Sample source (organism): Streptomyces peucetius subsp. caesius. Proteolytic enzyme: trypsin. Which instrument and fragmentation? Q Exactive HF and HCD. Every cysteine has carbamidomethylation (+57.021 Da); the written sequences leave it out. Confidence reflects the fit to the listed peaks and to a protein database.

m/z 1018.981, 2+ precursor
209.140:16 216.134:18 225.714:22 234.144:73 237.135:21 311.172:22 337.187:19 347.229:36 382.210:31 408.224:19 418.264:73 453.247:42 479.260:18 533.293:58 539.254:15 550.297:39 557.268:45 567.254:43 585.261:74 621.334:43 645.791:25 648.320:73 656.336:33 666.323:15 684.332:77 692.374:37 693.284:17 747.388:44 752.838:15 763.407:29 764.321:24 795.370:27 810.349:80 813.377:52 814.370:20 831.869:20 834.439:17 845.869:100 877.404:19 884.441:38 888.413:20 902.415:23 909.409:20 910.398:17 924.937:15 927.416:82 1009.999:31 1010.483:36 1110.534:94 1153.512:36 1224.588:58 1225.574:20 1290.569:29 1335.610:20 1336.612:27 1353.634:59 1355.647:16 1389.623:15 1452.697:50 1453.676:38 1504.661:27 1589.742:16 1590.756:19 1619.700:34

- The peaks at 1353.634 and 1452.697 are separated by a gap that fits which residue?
  The separation is 99.063, consistent with valine (V) at residue mass 99.068.

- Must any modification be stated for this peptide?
  No reportable modification.

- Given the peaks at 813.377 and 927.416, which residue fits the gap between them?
  The residue matching the gap of 114.039 is asparagine (N), residue mass 114.043.

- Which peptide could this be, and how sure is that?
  {"STTGTHVENPEHVDDALSK": 0.99}

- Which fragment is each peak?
  b16^2+ at 845.869; y10 at 1110.534; b9 at 927.416; b15^2+ at 810.349; b7 at 684.332; b6 at 585.261; y2 at 234.144; y6 at 648.320; y4 at 418.264; y12 at 1353.634; y5 at 533.293; y11 at 1224.588; b8 at 813.377; y13 at 1452.697; a6 at 557.268; y7 at 747.388; b6-18 at 567.254; y8 at 884.441; y3 at 347.229; b11 at 1153.512; b15 at 1619.700; a7 at 656.336; b12 at 1290.569; y12-17 at 1336.612; y14^2+ at 795.370; b14 at 1504.661; b12^2+ at 645.791; b17^2+ at 902.415; int. HV at 237.135; b9-18 at 909.409; y12-18 at 1335.610; y14 iso1 at 1590.756; y2-18 at 216.134; b9-17 at 910.398; int. PEHVDD at 693.284; int. HV-28 at 209.140; y14 at 1589.742; y17^2+ at 924.937; b7-18 at 666.323; b14^2+ at 752.838; b13 at 1389.623

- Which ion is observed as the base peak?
  The m/z 845.869 peak is b16^2+, meaning the first 16 residues (STTGTHVENPEHVDDA), charge 2+.

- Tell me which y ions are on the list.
  y2, y3, y4, y5, y6, y7, y8, y10, y11, y12, y13, y14 and y17.

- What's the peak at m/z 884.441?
  The ion observed at m/z 884.441 is y8. It represents the last 8 residues (HVDDALSK), charge 1+.

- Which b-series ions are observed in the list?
  b6, b7, b8, b9, b11, b12, b13, b14, b15, b16 and b17.